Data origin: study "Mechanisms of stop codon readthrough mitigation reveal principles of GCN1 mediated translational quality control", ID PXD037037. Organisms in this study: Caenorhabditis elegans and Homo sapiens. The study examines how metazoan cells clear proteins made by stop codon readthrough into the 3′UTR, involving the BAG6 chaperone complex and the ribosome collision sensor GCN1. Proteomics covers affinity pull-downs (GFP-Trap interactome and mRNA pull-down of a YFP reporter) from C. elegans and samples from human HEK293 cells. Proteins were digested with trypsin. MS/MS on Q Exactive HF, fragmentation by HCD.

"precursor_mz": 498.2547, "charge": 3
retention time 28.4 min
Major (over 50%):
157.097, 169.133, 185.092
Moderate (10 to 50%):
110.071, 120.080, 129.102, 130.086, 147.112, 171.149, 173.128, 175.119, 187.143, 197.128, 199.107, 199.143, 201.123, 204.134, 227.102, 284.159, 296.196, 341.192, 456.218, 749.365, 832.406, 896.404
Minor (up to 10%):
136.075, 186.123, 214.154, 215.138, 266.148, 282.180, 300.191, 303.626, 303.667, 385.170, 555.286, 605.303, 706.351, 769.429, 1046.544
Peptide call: SPVVTIM[Oxidation]GHVDHGK (secure, 99%)
Mods: oxidation on M7; Molecular formula: C64H105N19O20S; Mass error: -5.4 ppm; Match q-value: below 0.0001; Order taken from the database: S1-P2, V4-I6, G8-H9
Matched peaks: 110.071 (H immonium); 129.102 (y1-H2O); 130.086 (y1-NH3); 147.112 (y1); 157.097 (a2); 169.133 (int(PV-CO)); 171.149 (int(VV-CO)); 173.128 (int(VT-CO)); 185.092 (b2); 186.123 (y2-H2O); 187.143 (int(TI-CO)); 197.128 (int(PV)); 199.143 (int(VV)); 201.123 (int(VT)); 204.134 (y2); 215.138 (int(TI)); 266.148 (b3-H2O); 282.180 (int(VVT-H2O)); 284.159 (b3); 296.196 (int(PVV)); 300.191 (int(VVT)); 341.192 (y3); 456.218 (y4); 555.286 (y5); 605.303 (y11++); 749.365 (y7); 832.406 (y8-CH4SO); 896.404 (y8)